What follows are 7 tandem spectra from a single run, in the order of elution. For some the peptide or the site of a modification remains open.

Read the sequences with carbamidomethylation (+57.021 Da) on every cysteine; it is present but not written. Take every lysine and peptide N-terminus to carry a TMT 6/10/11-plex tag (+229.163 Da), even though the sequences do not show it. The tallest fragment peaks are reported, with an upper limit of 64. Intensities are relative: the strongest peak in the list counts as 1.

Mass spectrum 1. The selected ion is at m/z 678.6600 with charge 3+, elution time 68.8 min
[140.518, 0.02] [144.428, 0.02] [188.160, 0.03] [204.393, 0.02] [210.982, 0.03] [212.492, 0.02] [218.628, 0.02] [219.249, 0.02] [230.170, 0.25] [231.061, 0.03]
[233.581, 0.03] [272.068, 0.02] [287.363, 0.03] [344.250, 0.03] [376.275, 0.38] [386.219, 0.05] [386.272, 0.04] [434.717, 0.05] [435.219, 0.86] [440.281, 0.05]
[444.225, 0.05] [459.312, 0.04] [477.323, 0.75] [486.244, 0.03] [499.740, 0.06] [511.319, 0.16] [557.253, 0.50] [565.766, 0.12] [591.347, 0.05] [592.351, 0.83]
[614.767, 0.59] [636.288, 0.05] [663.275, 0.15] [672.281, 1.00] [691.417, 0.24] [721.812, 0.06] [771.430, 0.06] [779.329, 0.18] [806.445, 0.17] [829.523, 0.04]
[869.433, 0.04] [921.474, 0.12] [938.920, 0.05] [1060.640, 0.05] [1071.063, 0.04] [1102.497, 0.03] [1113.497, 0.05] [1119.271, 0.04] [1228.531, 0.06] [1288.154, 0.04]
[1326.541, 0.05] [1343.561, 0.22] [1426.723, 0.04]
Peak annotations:
376.275 → y1
477.323 → y2
592.351 → y3
691.417 → y4
806.445 → y5
921.474 → y6
386.272 → b1
869.433 → b6
435.219 → b6++
499.740 → b7++
1113.497 → b8
557.253 → b8++
1228.531 → b9
614.767 → b9++
1343.561 → b10
672.281 → b10++
721.812 → b11++
779.329 → b12++
459.312 → y2-H2O
440.281 → b2-NH3
511.319 → b3-NH3
1326.541 → b10-NH3
663.275 → b10-H2O++
231.061 → internal DD
230.170 → cleaved tag
Call: RAAED[Dehydrated]DEDDDVDTK
Reliability: 40%
Alternatives: RAAEDD[Dehydrated]EDDDVDTK (40%); RAAE[Dehydrated]DDEDDDVDTK (10%)
Precursor neutral mass: 2032.958 Da

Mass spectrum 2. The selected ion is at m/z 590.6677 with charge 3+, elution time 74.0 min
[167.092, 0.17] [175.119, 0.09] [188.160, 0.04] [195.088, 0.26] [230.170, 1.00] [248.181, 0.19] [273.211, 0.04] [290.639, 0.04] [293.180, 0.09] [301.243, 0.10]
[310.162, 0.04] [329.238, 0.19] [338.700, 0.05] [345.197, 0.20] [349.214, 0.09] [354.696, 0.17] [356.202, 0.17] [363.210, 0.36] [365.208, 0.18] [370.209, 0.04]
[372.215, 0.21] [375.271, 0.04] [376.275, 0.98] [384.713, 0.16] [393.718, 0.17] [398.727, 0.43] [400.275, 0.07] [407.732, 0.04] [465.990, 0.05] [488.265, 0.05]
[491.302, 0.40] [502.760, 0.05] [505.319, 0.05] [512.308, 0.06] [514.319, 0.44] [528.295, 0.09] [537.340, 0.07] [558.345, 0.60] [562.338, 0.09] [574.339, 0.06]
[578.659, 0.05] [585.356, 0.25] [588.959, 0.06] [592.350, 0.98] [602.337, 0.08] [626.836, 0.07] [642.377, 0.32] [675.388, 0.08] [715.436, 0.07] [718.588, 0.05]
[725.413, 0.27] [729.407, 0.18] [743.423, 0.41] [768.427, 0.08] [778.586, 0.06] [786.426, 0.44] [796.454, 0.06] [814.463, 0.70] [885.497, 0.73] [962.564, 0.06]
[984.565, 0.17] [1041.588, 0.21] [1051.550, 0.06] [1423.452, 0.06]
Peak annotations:
376.275 → y1
491.302 → y2
592.350 → y3
729.407 → y4
365.208 → y4++
786.426 → y5
393.718 → y5++
329.238 → b1
400.275 → b2
514.319 → b3
585.356 → b4
642.377 → b5
743.423 → b6
814.463 → b7
885.497 → b8
984.565 → b9
1041.588 → b10
574.339 → y3-H2O
356.202 → y4-H2O++
384.713 → y5-H2O++
725.413 → b6-H2O
796.454 → b7-H2O
301.243 → a1
167.092 → internal GH-CO
195.088 → internal GH
230.170 → cleaved tag
Call: VANAGTAAVGHTDK
Reliability: 99%
Precursor neutral mass: 1768.981 Da; Termini: one end was not made by the enzyme; Order not fixed by the main ion series: none

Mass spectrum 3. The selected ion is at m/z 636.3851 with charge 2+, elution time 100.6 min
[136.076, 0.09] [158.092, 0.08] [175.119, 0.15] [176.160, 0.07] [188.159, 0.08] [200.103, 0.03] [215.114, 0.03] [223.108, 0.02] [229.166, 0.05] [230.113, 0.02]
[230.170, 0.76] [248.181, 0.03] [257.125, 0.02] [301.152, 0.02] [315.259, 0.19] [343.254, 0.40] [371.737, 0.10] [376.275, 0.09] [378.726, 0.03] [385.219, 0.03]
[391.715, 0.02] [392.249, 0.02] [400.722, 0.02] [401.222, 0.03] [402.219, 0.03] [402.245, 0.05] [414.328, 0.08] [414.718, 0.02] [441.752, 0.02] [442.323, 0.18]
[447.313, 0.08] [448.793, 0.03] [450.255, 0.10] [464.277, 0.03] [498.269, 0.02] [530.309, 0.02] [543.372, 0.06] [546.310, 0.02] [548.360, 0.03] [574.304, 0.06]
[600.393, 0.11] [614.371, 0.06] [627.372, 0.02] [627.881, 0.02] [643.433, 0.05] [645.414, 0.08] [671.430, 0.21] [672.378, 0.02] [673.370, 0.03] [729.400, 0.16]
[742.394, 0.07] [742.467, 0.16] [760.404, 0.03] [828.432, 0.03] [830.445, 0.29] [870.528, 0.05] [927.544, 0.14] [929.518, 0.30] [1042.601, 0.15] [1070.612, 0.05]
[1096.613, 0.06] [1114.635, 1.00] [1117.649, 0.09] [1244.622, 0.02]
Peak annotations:
175.119 → y1
402.245 → y4
530.309 → y5
672.378 → y7
729.400 → y8
830.445 → y9
929.518 → y10
343.254 → b1
442.323 → b2
543.372 → b3
600.393 → b4
671.430 → b5
742.467 → b6
870.528 → b7
927.544 → b8
158.092 → y1-NH3
215.114 → y2-NH3
385.219 → y4-NH3
315.259 → a1
414.328 → a2
643.433 → a5
200.103 → internal AQ
230.113 → internal TGA
257.125 → internal AQG
301.152 → internal TGAA
230.170 → cleaved tag
Call: LVTGAAQGIGR
Reliability: 99%
Precursor neutral mass: 1270.756 Da; Termini: one end was not made by the enzyme; Order not fixed by the main ion series: I9-G10

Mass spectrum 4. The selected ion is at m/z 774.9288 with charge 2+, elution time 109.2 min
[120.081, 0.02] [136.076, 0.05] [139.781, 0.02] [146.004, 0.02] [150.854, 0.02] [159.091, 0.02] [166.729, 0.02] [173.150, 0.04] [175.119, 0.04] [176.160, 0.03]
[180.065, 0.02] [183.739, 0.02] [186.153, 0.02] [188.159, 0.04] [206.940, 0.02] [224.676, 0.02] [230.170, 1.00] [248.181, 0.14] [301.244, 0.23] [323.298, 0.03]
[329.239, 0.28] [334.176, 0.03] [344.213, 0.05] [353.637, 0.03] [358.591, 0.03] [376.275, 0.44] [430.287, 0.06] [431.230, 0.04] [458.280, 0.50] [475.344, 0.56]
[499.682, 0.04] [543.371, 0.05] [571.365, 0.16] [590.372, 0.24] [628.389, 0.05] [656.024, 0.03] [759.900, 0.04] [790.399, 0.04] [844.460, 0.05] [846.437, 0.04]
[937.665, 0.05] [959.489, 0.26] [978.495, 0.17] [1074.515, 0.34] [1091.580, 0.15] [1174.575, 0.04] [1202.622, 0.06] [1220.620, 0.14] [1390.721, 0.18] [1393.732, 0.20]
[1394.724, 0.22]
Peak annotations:
376.275 → y1
475.344 → y2
590.372 → y3
978.495 → y7
1091.580 → y8
1220.620 → y9
329.239 → b1
458.280 → b2
571.365 → b3
628.389 → b4
844.460 → b6
959.489 → b7
1074.515 → b8
301.244 → a1
430.287 → a2
543.371 → a3
230.170 → cleaved tag
Call: VELGSEDDVK
Reliability: 99%
Precursor neutral mass: 1547.843 Da; Termini: one end was not made by the enzyme; Order not fixed by the main ion series: S5-E6

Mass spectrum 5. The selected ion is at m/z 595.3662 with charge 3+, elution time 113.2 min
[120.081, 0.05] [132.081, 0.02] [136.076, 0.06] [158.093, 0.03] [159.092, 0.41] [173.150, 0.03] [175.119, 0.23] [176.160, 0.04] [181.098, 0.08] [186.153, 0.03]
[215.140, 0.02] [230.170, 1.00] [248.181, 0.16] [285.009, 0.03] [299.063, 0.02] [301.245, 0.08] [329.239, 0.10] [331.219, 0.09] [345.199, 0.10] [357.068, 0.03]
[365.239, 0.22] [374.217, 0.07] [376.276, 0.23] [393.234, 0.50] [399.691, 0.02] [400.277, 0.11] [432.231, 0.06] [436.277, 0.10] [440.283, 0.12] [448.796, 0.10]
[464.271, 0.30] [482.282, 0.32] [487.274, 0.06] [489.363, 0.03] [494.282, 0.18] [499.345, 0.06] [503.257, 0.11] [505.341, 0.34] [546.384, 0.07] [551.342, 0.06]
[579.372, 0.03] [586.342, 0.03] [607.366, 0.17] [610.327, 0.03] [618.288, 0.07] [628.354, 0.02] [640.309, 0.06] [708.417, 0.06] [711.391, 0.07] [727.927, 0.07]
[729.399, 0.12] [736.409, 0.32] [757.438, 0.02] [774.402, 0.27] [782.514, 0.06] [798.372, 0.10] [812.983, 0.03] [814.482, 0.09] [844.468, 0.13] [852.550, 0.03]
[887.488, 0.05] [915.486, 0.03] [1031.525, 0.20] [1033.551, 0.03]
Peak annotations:
376.276 → y1
489.363 → y2
546.384 → y3
448.796 → y6++
505.341 → y7++
727.927 → y11++
329.239 → b1
400.277 → b2
499.345 → b3
774.402 → b5
887.488 → b6
782.514 → y5-NH3
440.283 → y6-NH3++
301.245 → a1
230.170 → cleaved tag
Call: VAVCDIPPRGLK picked at isotope +1
Reliability: 90%
Precursor neutral mass: 1783.077 Da (M+1 peak); Order not fixed by the main ion series: C4-D5, P7-R9

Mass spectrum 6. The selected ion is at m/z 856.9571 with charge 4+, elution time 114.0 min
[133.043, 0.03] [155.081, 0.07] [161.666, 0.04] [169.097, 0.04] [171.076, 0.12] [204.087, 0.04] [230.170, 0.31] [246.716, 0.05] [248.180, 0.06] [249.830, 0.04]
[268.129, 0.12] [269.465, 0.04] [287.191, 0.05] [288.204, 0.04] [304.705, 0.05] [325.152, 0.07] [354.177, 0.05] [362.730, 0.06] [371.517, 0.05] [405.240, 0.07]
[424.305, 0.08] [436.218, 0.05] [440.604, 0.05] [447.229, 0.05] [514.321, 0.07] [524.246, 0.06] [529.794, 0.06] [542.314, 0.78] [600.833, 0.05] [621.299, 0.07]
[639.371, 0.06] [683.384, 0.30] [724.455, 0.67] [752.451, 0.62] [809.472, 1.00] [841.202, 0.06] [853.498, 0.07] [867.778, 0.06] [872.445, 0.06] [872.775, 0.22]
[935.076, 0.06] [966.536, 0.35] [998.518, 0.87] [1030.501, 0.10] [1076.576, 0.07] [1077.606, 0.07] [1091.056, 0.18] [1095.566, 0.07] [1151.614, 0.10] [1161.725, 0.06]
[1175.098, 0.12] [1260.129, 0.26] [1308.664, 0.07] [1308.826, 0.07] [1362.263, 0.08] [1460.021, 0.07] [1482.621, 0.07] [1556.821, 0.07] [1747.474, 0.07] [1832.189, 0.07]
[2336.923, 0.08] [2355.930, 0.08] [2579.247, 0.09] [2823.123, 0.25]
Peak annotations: none
Call: none found
Precursor neutral mass: 3423.799 Da

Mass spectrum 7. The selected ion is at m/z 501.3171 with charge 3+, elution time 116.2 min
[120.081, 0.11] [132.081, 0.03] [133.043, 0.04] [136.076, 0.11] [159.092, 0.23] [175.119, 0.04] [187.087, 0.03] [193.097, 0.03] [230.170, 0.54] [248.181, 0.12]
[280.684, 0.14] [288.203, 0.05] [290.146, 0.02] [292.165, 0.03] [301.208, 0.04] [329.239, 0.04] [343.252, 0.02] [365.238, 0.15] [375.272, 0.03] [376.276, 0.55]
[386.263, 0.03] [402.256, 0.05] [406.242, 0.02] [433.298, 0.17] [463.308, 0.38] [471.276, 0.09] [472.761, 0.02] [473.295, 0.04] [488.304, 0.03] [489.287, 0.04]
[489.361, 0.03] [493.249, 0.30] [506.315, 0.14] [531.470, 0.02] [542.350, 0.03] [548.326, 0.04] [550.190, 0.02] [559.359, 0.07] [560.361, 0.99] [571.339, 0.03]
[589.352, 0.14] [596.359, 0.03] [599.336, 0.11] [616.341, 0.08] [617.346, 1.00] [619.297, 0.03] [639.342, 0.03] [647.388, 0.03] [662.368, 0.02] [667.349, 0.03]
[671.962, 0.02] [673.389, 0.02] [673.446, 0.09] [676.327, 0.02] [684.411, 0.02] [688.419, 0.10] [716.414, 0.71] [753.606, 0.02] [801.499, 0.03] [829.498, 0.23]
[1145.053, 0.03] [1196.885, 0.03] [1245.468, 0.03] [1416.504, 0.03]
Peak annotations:
376.276 → y1
463.308 → y2
560.361 → y3
280.684 → y3++
673.446 → y4
301.208 → b1
402.256 → b2
489.287 → b3
617.346 → b4
716.414 → b5
829.498 → b6
542.350 → y3-H2O
471.276 → b3-H2O
599.336 → b4-H2O
589.352 → a4
688.419 → a5
801.499 → a6
230.170 → cleaved tag
Call: ATSQVLLPSK
Reliability: 99%
Precursor neutral mass: 1500.929 Da; Termini: one end was not made by the enzyme; Order not fixed by the main ion series: none

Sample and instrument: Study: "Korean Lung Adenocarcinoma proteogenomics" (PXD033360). Species of origin: Homo sapiens. The sample: material: lung tissue; clinical group: never-smoker lung adenocarcinoma without EGFR or ALK alteration; extract: tryptic peptides, high-pH reversed-phase fraction, global proteome; fraction: 12. The sample was digested using trypsin. Setup: Q Exactive, HCD.